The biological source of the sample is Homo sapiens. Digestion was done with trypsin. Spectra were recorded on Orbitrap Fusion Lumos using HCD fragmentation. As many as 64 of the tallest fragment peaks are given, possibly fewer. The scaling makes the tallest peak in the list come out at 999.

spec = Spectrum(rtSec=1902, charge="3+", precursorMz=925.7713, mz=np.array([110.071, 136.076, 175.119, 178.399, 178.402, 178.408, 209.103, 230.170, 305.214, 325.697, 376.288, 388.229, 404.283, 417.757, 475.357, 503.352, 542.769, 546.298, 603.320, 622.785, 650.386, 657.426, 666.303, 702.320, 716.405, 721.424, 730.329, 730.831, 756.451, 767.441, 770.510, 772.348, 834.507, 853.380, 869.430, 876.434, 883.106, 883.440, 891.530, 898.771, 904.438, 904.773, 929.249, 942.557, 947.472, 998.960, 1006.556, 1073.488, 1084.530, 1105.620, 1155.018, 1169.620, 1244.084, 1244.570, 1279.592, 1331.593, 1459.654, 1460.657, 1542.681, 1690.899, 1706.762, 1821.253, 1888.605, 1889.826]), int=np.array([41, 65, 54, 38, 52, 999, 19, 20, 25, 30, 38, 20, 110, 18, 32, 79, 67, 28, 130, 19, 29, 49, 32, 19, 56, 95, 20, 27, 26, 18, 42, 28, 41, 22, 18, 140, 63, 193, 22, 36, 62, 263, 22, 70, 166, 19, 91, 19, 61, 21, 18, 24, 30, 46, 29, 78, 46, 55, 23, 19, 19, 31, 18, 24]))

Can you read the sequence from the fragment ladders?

Given a precursor m/z of 925.7713 and a charge of 3+, the neutral mass equals 2774.292 Da.

We read the y series from the C-terminus, starting from water plus a proton (19.018):
y1 175.119: +156.101 = R
y3 388.229: +213.110 = a gap (could be G + R, or N + V, in either order)
y5 546.298: +158.069 = a gap (could be A + S, or G + T, in either order)
y6 603.320: +57.022 = G
y7 716.405: +113.085 = L/I
y8 876.434: +160.029 = C(+57.02)
y9 947.472: +71.038 = A
y10 1084.530: +137.058 = H
y11 1244.570: +160.040 = C(+57.02)
y12 1331.593: +87.023 = S
y(n) 1459.654: +128.061 = a gap (could be Q, or A + G, in either order)
The last y ion falls 1315.65 short of MH+, which corresponds to a stretch of undetermined residues

b series, reading in from the N-terminus, initial value a proton (1.007):
b1 404.283: +403.276 = V with the terminal +304.21
b2 503.352: +99.069 = V
b3 650.386: +147.034 = M(+15.99)
b4 721.424: +71.038 = A
b5 834.507: +113.083 = L/I
b6 891.530: +57.023 = G
b7 1006.556: +115.026 = D
b8 1169.620: +163.064 = Y

Given the precursor mass, the b ion at 1169.620 and the y ion at 1459.654 break bonds that are 147.03 apart: M(+15.99)

These steps get as far as (+304.21)-VVM(+15.99)ALGDYM(+15.99)<128.061>SC(+57.02)HAC(+57.02)LG<158.069><213.110>R, leaving the gaps open. Each L may be isoleucine.

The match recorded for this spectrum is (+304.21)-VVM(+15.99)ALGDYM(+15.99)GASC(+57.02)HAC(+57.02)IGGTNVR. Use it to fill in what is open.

The gap of 128.061 is GA, calculated 128.059.
The gap of 158.069 is GT, calculated 158.069.
The gap of 213.110 is NV, calculated 213.111.
The whole peptide comes to 2774.293 Da, against 2774.292 measured.

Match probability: 0.99
Assignments: 110.07 = imm. H | 136.08 = imm. Y | 175.12 = y1 | 305.21 = whole tag | 376.29 = a1 | 388.23 = y3 | 404.28 = b1 | 475.36 = a2 | 503.35 = b2 | 542.77 = y10(2+) | 546.30 = y5 | 603.32 = y6 | 622.79 = y11(2+) | 650.39 = b3 | 657.43 = b4-CH4SO | 666.30 = y12(2+) | 716.41 = y7 | 721.42 = b4 | 730.33 = y14(2+) | 730.83 = y14(2+) M+1 | 770.51 = b5-CH4SO | 834.51 = b5 | 876.43 = y8 | 891.53 = b6 | 904.44 = parent-CH4SO(3+) | 942.56 = b7-CH4SO | 947.47 = y9 | 1006.56 = b7 | 1084.53 = y10 | 1105.62 = b8-CH4SO | 1169.62 = b8 | 1244.57 = y11 | 1331.59 = y12 | 1459.65 = y14 | 1460.66 = y14 M+1 | 1542.68 = y15-CH4SO